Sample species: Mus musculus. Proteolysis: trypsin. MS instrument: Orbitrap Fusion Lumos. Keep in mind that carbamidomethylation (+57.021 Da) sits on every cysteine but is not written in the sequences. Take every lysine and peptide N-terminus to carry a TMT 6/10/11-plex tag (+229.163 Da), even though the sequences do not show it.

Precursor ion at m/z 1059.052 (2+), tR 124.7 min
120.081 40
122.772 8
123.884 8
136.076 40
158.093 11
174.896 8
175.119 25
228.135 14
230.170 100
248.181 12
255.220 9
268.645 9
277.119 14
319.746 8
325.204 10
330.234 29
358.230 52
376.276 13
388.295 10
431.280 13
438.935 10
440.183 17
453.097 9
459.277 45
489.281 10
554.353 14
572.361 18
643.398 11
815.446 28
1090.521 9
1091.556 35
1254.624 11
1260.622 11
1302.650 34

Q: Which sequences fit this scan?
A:
1. QTIAGDFEYFLNLNSR: high, 99%

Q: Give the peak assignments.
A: 230.170 = whole tag, 358.230 = b1+, 459.277 = b2+, 120.081 = immonium F, 136.076 = immonium Y, 1091.556 = b8+, 1302.650 = y10+, 330.234 = a1+, 815.446 = b6+, 175.119 = y1+, 572.361 = b3+, 440.183 = FEY internal, 228.135 = LN internal, 277.119 = FE internal, 554.353 = b3-H2O+, 431.280 = a2+, 158.093 = y1-NH3+, 1254.624 = b9+, 643.398 = b4+, 489.281 = y4+

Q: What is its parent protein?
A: Cullin-3 (Cul3, Q9JLV5), residues 368 to 383; it is shared, with other genes numbering 1.

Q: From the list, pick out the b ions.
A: b1, b2, b3, b4, b6, b8 and b9.

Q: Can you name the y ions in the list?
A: y1, y4 and y10.